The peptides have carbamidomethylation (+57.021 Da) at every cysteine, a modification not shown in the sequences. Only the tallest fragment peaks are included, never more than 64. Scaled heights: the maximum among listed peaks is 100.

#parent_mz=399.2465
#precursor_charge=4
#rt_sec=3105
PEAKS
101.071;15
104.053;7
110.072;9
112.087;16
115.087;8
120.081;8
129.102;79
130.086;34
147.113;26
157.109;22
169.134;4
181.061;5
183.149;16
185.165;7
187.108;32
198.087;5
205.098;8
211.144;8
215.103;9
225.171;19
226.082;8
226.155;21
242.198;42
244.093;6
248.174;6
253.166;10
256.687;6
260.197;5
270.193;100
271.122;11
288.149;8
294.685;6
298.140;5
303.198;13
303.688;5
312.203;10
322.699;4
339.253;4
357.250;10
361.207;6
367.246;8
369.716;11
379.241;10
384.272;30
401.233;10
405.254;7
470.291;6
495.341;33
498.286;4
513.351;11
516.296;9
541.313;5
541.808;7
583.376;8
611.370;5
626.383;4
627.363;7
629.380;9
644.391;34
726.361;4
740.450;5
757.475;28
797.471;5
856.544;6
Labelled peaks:
  270.193 b2
  129.102 y1-H2O
  242.198 a2
  644.391 y5
  130.086 y1-NH3
  495.341 b4
  187.108 DV-CO internal
  757.475 y6
  147.113 y1
  226.155 PK internal
  183.149 LP-CO internal
  112.087 imm R-NH3
  101.071 imm Q
  303.198 b5-H2O²⁺
  513.351 y4
  369.716 b6²⁺
  379.241 y6²⁺
  312.203 b5²⁺
  357.250 y3
  401.233 LMR internal
  253.166 y6³⁺
  215.103 DV internal
  288.149 MR internal
  211.144 LP internal
  367.246 b3
  627.363 y5-NH3
  104.053 imm M
  541.808 y9-NH3²⁺
  244.093 QD internal
  856.544 y7
  248.174 b4²⁺
  303.688 b5-NH3²⁺
  260.197 y2
  541.313 b9²⁺
  740.450 y6-NH3
  339.253 a3
  498.286 LMRP internal
  322.699 y5²⁺
Peptide: RLPKQDVLMRPLK
ID confidence: almost certain, 99%
Modified residues: none
Formula: C71H128N22O17S
Monoisotopic mass: 1592.9549 Da
Mass error: +1.3 ppm
Matched intensity: 75%
Cleavages seen: 11 of 12
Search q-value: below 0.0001
Protein's organism: Mus musculus
Measured neutral mass: 1592.957 Da

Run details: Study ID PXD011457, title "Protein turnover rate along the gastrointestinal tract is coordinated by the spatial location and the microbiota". Organism(s): Mus musculus. Conditions of this sample: fraction: SAX fraction pH 11. For digestion, trypsin was used. MS2 fragmentation method: HCD.